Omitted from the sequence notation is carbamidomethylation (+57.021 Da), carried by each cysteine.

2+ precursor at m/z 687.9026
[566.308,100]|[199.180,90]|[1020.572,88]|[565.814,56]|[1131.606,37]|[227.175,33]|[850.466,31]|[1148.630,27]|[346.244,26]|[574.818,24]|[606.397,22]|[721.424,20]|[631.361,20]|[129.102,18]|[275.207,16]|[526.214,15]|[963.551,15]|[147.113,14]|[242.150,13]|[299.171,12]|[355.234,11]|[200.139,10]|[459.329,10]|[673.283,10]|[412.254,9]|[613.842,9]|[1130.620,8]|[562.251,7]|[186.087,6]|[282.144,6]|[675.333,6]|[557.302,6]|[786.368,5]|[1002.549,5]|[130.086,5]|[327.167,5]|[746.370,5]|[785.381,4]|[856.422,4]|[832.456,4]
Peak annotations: y1 +K (147.113), y2 +K (275.207), y3 +A (346.244), y4 +I (459.329), y5 +F (606.397), y6 +D (721.424), y7 +E (850.466), y8 +L (963.551), y9 +G (1020.572), y10 +Q (1148.630), y10^2 (574.818), y11^2 +L (631.361), b2 +LL (227.175), b3 +Q (355.234), b4 +G (412.254), y1-H2O (129.102), y1-NH3 (130.086), y7-H2O (832.456), y10-H2O (1130.620), y10-NH3 (1131.606), y10-H2O^2 (565.814), y10-NH3^2 (566.308), a2 (199.180), int(QG) (186.087), int(AK) (200.139), int(LQ) (242.150), int(LQG) (299.171)
Best hit: LLQGLEDFIAKK - high
Elemental formula: C64H107N15O18 | Calculated mass: 1373.7919 Da | Cleavages seen: 11 of 11 | Neutral mass: 1373.791 Da

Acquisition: Sample conditions: run type: standard. Method used for fragmentation: HCD. Sample: chemically synthesised peptides.